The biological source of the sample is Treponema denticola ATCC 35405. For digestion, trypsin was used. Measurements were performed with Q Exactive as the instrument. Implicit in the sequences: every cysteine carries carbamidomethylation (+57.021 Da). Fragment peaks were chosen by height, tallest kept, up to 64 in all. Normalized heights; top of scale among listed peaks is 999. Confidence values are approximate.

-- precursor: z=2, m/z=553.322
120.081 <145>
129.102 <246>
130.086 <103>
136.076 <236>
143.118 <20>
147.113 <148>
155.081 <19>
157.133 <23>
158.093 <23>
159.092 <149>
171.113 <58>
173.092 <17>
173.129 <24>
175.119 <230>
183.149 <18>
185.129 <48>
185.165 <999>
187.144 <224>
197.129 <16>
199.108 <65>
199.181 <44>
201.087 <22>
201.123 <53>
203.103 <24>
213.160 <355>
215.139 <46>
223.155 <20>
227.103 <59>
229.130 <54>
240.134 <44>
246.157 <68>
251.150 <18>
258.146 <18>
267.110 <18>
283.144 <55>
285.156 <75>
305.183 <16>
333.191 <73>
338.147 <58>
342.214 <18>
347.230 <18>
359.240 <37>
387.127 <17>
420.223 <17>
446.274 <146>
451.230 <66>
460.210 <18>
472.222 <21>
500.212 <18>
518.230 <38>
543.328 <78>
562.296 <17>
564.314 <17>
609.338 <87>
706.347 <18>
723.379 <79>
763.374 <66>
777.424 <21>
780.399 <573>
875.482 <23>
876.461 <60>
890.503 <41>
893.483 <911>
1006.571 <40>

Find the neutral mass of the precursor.
Multiplying (m/z − 1.00728) by 2 gives a neutral mass of 1104.629 Da.

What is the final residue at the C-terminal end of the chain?
R, that is, arginine.

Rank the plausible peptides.
VILGNYSLAR, probability 0.99

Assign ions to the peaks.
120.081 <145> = unassigned
129.102 <246> = unassigned
130.086 <103> = unassigned
136.076 <236> = Y immonium
143.118 <20> = internal LG-CO
147.113 <148> = unassigned
155.081 <19> = unassigned
157.133 <23> = internal LA-CO
158.093 <23> = y1-NH3
159.092 <149> = unassigned
171.113 <58> = internal LG
173.092 <17> = unassigned
173.129 <24> = internal SL-CO
175.119 <230> = y1
183.149 <18> = unassigned
185.129 <48> = internal LA
185.165 <999> = a2
187.144 <224> = unassigned
197.129 <16> = unassigned
199.108 <65> = unassigned
199.181 <44> = unassigned
201.087 <22> = unassigned
201.123 <53> = internal SL
203.103 <24> = unassigned
213.160 <355> = b2
215.139 <46> = unassigned
223.155 <20> = unassigned
227.103 <59> = unassigned
229.130 <54> = y2-NH3
240.134 <44> = unassigned
246.157 <68> = y2
251.150 <18> = unassigned
258.146 <18> = unassigned
267.110 <18> = unassigned
283.144 <55> = unassigned
285.156 <75> = internal LGN
305.183 <16> = unassigned
333.191 <73> = unassigned
338.147 <58> = unassigned
342.214 <18> = y3-NH3
347.230 <18> = unassigned
359.240 <37> = y3
387.127 <17> = unassigned
420.223 <17> = unassigned
446.274 <146> = y4
451.230 <66> = unassigned
460.210 <18> = unassigned
472.222 <21> = unassigned
500.212 <18> = unassigned
518.230 <38> = unassigned
543.328 <78> = unassigned
562.296 <17> = unassigned
564.314 <17> = unassigned
609.338 <87> = y5
706.347 <18> = y6-NH3
723.379 <79> = y6
763.374 <66> = y7-NH3
777.424 <21> = unassigned
780.399 <573> = y7
875.482 <23> = y8-H2O
876.461 <60> = y8-NH3
890.503 <41> = unassigned
893.483 <911> = y8
1006.571 <40> = y9

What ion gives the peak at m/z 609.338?
That peak, m/z 609.338, is y5: the last 5 residues (YSLAR), charge 1+.

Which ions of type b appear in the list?
b2.

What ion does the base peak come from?
m/z 185.165: a2, the first 2 residues (VI), charge 1+, minus CO.